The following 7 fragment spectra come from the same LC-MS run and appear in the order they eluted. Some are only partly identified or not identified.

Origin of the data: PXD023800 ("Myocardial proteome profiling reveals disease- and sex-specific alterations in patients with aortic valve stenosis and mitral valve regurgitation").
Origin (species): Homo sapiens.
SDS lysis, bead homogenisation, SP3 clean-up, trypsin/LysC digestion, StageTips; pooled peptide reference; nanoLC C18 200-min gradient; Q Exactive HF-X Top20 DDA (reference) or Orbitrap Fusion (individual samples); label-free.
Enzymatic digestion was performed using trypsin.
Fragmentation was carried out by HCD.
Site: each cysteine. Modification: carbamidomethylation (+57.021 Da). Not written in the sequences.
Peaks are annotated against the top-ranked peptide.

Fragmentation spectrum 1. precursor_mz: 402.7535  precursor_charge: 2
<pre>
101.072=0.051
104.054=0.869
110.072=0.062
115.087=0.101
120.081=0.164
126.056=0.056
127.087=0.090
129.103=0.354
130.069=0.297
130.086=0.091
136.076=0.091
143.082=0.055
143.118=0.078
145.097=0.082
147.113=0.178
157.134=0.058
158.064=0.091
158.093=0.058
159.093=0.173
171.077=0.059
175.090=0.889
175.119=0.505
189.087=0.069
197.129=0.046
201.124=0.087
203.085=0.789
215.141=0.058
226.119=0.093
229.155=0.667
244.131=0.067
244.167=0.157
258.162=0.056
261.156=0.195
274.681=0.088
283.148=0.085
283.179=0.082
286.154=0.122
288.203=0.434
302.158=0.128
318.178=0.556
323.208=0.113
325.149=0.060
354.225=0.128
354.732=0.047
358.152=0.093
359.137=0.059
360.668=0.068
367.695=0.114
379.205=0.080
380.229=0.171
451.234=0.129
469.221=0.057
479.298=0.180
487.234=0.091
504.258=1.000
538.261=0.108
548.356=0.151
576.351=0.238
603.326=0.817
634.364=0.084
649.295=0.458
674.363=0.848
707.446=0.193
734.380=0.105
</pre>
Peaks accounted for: y2 229.16; b3 283.18; b4 380.23; b5 479.30; a6 548.36; b6 576.35
Leading candidate: KGPPVPPL
Reliability: 0.50
Measured neutral mass: 803.492 Da

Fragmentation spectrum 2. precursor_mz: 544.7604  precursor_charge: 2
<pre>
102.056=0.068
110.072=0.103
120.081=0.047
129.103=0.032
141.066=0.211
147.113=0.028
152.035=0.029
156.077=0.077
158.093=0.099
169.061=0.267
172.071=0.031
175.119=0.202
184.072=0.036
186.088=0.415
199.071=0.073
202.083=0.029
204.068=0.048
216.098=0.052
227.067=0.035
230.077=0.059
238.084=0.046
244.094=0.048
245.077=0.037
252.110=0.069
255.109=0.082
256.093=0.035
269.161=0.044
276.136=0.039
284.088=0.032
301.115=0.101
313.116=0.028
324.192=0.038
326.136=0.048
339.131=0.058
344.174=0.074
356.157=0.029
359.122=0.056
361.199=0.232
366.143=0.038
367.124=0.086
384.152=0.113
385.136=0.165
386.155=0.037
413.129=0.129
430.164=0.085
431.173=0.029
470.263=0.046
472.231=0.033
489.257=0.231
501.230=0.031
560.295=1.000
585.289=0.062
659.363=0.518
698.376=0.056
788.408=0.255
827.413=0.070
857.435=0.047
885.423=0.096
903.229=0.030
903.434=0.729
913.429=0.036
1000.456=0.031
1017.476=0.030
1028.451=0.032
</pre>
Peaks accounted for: imm(E) 102.06; a2 158.09; b2-NH3 169.06; y1 175.12; b2 186.09; internal-NS(fo)-CO 202.08; internal-S(fo)E-H2O 227.07; internal-NS(fo) 230.08; internal-S(fo)E 245.08; b3-NH3 284.09; b3 301.12; y2-NH3 344.17; internal-NS(fo)E 359.12; y2 361.20; b4-NH3 413.13; y3-NH3 472.23; y3 489.26; y4 560.30; y5 659.36; y6 788.41; y7-H2O 885.42; y7 903.43; y8-NH3 1000.46; y8 1017.48
Leading candidate: ANS(fo)EVAQWR
Reliability: 0.90
Precursor error: +1.4 ppm | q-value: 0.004 | Measured neutral mass: 1087.506 Da

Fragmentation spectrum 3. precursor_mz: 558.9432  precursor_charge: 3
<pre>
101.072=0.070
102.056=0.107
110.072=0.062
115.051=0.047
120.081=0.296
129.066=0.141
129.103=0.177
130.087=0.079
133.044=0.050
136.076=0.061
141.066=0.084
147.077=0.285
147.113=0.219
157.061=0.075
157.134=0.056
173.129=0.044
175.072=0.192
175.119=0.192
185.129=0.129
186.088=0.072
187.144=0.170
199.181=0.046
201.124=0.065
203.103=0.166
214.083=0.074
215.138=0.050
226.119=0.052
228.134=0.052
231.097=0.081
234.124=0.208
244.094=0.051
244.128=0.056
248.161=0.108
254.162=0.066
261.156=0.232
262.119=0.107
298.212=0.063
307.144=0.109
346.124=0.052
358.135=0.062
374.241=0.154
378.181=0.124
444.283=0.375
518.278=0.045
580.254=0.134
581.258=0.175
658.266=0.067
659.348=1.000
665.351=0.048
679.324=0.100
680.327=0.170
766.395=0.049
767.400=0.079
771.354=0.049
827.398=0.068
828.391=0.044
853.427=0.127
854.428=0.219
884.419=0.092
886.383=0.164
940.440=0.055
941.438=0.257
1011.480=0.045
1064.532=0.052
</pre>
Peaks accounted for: imm(Q) 101.07; imm(E) 102.06; imm(H) 110.07; b2 115.05; y1 175.12; b3 186.09; b5 358.14; y11^2 659.35; y9 1064.53
Leading candidate: GGAGDPRPPQAMEVHR
Reliability: 0.65
Measured neutral mass: 1673.808 Da

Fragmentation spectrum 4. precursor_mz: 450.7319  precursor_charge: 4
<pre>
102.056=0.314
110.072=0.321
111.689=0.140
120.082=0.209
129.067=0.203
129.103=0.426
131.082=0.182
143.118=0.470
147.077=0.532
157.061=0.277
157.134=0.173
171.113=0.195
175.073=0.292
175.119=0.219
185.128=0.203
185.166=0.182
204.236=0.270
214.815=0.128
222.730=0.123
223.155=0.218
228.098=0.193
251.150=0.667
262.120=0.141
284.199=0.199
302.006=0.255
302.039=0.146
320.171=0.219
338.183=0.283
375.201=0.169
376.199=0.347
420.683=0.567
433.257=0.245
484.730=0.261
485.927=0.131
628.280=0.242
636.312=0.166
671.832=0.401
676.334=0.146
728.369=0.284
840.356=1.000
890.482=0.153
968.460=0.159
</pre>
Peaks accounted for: imm(H) 110.07; internal-AV-CO 143.12; a2 147.08; b2-H2O 157.06; internal-LA-CO 157.13; internal-AV 171.11; b2 175.07; y1 175.12; internal-LA 185.13; b3-H2O 228.10; internal-AW(kyn) 262.12; internal-AVL 284.20; internal-LAW(kyn) 375.20; y4 376.20; y8^2 420.68; y9^2 484.73; y6 628.28; y11^2 636.31; y12^2 671.83; y13^2 728.37; y8 840.36; y9 968.46
Leading candidate: SSAVLAW(kyn)LKPDHDGGSR
Reliability: 0.90
Precursor error: +1.3 ppm | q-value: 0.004 | Organism: Homo sapiens | Measured neutral mass: 1798.898 Da

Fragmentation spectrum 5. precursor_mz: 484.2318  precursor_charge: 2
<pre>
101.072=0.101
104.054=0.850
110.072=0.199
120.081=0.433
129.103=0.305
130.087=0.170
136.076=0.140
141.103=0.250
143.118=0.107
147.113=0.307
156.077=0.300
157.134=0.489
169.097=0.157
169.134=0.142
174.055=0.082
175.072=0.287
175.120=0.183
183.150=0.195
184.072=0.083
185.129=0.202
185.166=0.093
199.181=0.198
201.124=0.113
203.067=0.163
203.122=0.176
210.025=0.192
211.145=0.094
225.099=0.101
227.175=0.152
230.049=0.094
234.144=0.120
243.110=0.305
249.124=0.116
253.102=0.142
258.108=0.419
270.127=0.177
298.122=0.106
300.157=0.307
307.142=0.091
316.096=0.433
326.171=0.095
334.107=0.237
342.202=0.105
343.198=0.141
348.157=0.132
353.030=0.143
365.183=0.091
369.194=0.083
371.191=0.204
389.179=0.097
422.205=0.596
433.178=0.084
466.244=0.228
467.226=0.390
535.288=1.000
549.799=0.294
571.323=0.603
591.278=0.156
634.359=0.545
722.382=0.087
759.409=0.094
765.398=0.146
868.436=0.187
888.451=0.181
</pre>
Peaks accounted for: imm(M) 104.05; y1-H2O 129.10; y1-NH3 130.09; y1 147.11; a2 175.07; b2 203.07; b3-H2O 316.10; b3 334.11; y2-NH3 348.16; y2 365.18; y3 422.21; b4 433.18; y4 535.29; y5 634.36; y6 765.40
Leading candidate: DSMVLGW(diox)K
Reliability: 0.90
Precursor error: +1.0 ppm | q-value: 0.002 | Organism: Homo sapiens | Measured neutral mass: 966.449 Da

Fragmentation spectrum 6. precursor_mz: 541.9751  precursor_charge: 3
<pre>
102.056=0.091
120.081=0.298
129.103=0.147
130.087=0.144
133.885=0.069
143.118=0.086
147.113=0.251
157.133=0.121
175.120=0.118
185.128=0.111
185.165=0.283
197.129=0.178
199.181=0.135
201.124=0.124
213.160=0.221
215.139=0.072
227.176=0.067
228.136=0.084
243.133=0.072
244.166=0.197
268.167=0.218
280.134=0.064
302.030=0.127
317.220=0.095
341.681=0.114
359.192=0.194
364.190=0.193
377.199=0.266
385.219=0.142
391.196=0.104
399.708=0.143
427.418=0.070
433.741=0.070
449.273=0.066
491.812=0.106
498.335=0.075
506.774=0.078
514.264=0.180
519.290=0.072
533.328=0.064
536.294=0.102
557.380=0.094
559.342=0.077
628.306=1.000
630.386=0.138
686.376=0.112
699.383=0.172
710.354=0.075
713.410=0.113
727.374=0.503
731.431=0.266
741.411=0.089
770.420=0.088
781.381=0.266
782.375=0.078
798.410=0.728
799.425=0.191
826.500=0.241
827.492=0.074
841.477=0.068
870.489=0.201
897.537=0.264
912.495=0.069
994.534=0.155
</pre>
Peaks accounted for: imm(E) 102.06; y1-H2O 129.10; y1-NH3 130.09; y1 147.11; internal-AI-CO 157.13; internal-AI 185.13; internal-IT(-h2o) 197.13; internal-LE-CO 215.14; internal-LE 243.13; internal-AIT(-h2o) 268.17; y3 317.22; b6^2 364.19; b3 385.22; b7-NH3^2 391.20; b7^2 399.71; y9^2 449.27; b4 514.26; precursor-NH3^3 536.29; y5 559.34; b5 628.31; y6 630.39; a6 699.38; b6-NH3 710.35; y7 713.41; b6 727.37; a7 770.42; b7-NH3 781.38; b7 798.41; y8 826.50; y9 897.54; b9 994.53
Leading candidate: REVENVAIT(-h2o)ALEGLK
Reliability: 0.70
Measured neutral mass: 1622.903 Da

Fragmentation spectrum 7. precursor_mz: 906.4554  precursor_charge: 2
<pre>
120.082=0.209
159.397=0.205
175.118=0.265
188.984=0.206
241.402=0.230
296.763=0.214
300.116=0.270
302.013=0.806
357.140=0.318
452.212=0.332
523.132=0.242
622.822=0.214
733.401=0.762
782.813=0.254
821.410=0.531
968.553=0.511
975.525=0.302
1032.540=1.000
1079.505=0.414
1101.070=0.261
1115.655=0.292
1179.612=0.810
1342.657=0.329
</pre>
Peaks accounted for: imm(F) 120.08; y1 175.12; internal-PSD 300.12; internal-GPSD 357.14; b5-H2O 452.21; y6 733.40; y14^2 821.41; y9-CH4SO 968.55; y8 975.53; y9 1032.54; b10 1079.51; y10 1179.61; y11 1342.66
Leading candidate: LGPSDYFGEIALLM(ox)NR
Reliability: 0.90
Precursor error: +2.1 ppm | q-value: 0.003 | Organism: Homo sapiens | Measured neutral mass: 1810.896 Da